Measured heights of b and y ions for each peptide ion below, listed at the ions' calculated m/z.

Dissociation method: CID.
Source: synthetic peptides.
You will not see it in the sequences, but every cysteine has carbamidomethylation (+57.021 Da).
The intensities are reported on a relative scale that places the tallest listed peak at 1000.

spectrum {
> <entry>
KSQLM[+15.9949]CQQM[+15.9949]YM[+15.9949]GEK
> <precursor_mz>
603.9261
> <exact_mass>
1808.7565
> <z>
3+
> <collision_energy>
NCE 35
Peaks
#1 m=172.600;h=1 b3++
#2 m=216.134;h=85 b2
#3 m=229.142;h=2 b4++
#4 m=276.155;h=48 y2
#5 m=302.660;h=93 b5++
#6 m=322.141;h=16 y5++
#7 m=333.177;h=373 y3
#8 m=344.193;h=137 b3
#9 m=382.675;h=96 b6++
#10 m=395.659;h=130 y6++
#11 m=446.704;h=342 b7++
#12 m=457.277;h=449 b4
#13 m=459.688;h=219 y7++
#14 m=480.212;h=274 y4
#15 m=510.734;h=713 b8++
#16 m=523.718;h=137 y8++
#17 m=584.251;h=745 b9++
#18 m=604.312;h=6 b5
#19 m=643.276;h=829 y5
#20 m=677.251;h=787 y10++
#21 m=739.301;h=320 b11++
#22 m=764.343;h=217 b6
#23 m=767.811;h=47 b12++
#24 m=790.311;h=1000 y6
#25 m=841.338;h=107 y13++
#26 m=892.402;h=291 b7
#27 m=918.370;h=590 y7
#28 m=1020.460;h=61 b8
#29 m=1046.428;h=45 y8
#30 m=1167.495;h=16 b9
#31 m=1206.459;h=29 y9
#32 m=1330.559;h=5 b10
#33 m=1353.494;h=1 y10
#34 m=1466.578;h=1 y11
}

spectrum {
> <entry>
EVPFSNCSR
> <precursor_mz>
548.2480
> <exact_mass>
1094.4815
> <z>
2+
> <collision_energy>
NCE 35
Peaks
#1 m=175.119;h=2 y1
#2 m=229.118;h=16 b2
#3 m=262.151;h=4 y2
#4 m=312.132;h=2 y5++
#5 m=326.171;h=1 b3
#6 m=385.666;h=2 y6++
#7 m=422.182;h=13 y3
#8 m=434.193;h=1000 y7++
#9 m=473.239;h=4 b4
#10 m=483.727;h=1 y8++
#11 m=536.225;h=28 y4
#12 m=560.271;h=2 b5
#13 m=623.257;h=26 y5
#14 m=674.314;h=1 b6
#15 m=770.325;h=9 y6
#16 m=834.345;h=2 b7
#17 m=867.378;h=85 y7
#18 m=921.377;h=2 b8
#19 m=966.446;h=1 y8
}

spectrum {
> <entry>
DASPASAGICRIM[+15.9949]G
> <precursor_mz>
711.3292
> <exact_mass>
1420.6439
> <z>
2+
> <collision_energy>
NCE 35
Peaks
#1 m=223.075;h=46 y2
#2 m=274.103;h=15 b3
#3 m=336.159;h=35 y3
#4 m=371.156;h=10 b4
#5 m=442.193;h=34 b5
#6 m=447.220;h=3 y8++
#7 m=490.736;h=6 y9++
#8 m=492.260;h=82 y4
#9 m=526.255;h=7 y10++
#10 m=529.225;h=36 b6
#11 m=574.781;h=1000 y11++
#12 m=600.262;h=124 b7
#13 m=600.296;h=124 b12++
#14 m=618.297;h=236 y12++
#15 m=652.291;h=232 y5
#16 m=657.284;h=62 b8
#17 m=673.813;h=254 b13++
#18 m=765.375;h=54 y6
#19 m=770.368;h=97 b9
#20 m=822.396;h=306 y7
#21 m=893.433;h=114 y8
#22 m=930.399;h=45 b10
#23 m=980.465;h=118 y9
#24 m=1051.502;h=18 y10
#25 m=1086.500;h=63 b11
#26 m=1148.555;h=66 y11
#27 m=1199.584;h=209 b12
#28 m=1235.587;h=3 y12
#29 m=1306.624;h=1 y13
}

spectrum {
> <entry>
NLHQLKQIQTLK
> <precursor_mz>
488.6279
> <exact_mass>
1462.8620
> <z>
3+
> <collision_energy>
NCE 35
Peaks
#1 m=147.113;h=14 y1
#2 m=181.126;h=1 y3++
#3 m=183.100;h=30 b3++
#4 m=228.134;h=41 b2
#5 m=245.155;h=13 y4++
#6 m=247.130;h=13 b4++
#7 m=260.197;h=12 y2
#8 m=301.697;h=5 y5++
#9 m=361.245;h=33 y3
#10 m=365.193;h=47 b3
#11 m=365.727;h=47 y6++
#12 m=367.719;h=29 b6++
#13 m=429.774;h=44 y7++
#14 m=431.748;h=44 b7++
#15 m=486.316;h=1 y8++
#16 m=489.303;h=2 y4
#17 m=493.252;h=17 b4
#18 m=550.345;h=111 y9++
#19 m=552.320;h=17 b9++
#20 m=602.387;h=109 y5
#21 m=606.336;h=71 b5
#22 m=618.875;h=1000 y10++
#23 m=659.385;h=42 b11++
#24 m=675.417;h=60 y11++
#25 m=730.446;h=109 y6
#26 m=734.431;h=41 b6
#27 m=858.541;h=7 y7
#28 m=862.489;h=5 b7
#29 m=971.625;h=13 y8
#30 m=975.573;h=3 b8
#31 m=1099.683;h=2 y9
#32 m=1103.632;h=1 b9
#33 m=1204.680;h=1 b10
}

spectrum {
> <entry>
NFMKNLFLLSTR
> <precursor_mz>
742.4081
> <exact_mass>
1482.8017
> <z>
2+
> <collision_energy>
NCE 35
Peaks
#1 m=262.119;h=92 b2
#2 m=276.167;h=35 y2
#3 m=363.199;h=176 y3
#4 m=393.159;h=237 b3
#5 m=425.263;h=6 y7++
#6 m=448.228;h=5 b7++
#7 m=476.283;h=193 y4
#8 m=482.285;h=14 y8++
#9 m=521.254;h=30 b4
#10 m=546.332;h=141 y9++
#11 m=561.312;h=25 b9++
#12 m=589.367;h=223 y5
#13 m=604.828;h=45 b10++
#14 m=611.852;h=306 y10++
#15 m=635.297;h=113 b5
#16 m=655.352;h=18 b11++
#17 m=685.387;h=159 y11++
#18 m=736.435;h=371 y6
#19 m=748.381;h=17 b6
#20 m=849.519;h=287 y7
#21 m=895.449;h=59 b7
#22 m=963.562;h=1000 y8
#23 m=1008.534;h=59 b8
#24 m=1091.657;h=426 y9
#25 m=1121.618;h=100 b9
#26 m=1208.650;h=36 b10
#27 m=1222.698;h=175 y10
#28 m=1309.697;h=25 b11
}